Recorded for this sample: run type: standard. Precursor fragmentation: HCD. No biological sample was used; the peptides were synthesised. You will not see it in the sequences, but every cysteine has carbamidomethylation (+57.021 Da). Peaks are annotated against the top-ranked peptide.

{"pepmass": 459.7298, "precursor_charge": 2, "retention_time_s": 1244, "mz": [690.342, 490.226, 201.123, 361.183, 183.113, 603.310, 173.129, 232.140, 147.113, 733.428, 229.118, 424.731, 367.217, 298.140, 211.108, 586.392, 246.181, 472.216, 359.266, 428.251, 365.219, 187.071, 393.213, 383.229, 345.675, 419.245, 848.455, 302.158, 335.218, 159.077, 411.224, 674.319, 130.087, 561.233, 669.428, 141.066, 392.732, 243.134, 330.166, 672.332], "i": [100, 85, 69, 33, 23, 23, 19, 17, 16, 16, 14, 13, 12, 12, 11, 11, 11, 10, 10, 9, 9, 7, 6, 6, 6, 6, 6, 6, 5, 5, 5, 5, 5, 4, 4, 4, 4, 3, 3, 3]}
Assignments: int. EG-CO = 159.077, int. EG = 187.071, a2 = 201.123, b2-H2O = 211.108, b2 = 229.118, y2 = 232.140, int. LE = 243.134, b3-H2O = 298.140, y5++ = 302.158, int. SLE = 330.166, y6++ = 345.675, y3 = 361.183, b4-H2O = 411.224, y4-H2O = 472.216, y4 = 490.226, y5 = 603.310, y6-H2O = 672.332, y6 = 690.342
Candidate peptides:
1. EVSLEEGR, confident, 99%
Modifications: none; Chemical formula: C37H63N11O16; Stretches of unproven order: E1-V2, G7-R8